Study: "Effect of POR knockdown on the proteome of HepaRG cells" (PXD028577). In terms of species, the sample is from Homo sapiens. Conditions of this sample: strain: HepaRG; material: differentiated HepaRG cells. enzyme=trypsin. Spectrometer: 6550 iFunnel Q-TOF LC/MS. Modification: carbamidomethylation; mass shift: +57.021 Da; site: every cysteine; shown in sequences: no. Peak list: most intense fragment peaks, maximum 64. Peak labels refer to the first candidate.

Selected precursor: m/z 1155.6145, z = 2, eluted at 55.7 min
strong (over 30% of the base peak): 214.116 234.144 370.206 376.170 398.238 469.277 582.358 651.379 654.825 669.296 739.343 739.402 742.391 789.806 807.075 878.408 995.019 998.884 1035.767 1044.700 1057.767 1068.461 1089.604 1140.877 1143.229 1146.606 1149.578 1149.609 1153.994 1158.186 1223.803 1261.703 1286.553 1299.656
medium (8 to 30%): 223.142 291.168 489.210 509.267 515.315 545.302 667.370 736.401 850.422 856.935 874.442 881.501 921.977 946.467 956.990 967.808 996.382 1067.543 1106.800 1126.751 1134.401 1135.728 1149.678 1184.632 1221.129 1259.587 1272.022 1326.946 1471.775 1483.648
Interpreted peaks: y2 +SK at 234.144, y3 +G at 291.168, y8 at 874.442, y19++ at 956.990, b2 +(+43.01)-GL at 214.116, b4 +IA at 398.238, b5 +A at 469.277, b6 +I at 582.358, b7 +C at 742.391, p-H2O++ at 1146.606
Leading candidate: (+43.01)-GLIAAICAGPTALLAHEIGFGSK
Estimated probability: 40%
Not ruled out: something unlisted (confidence 60%)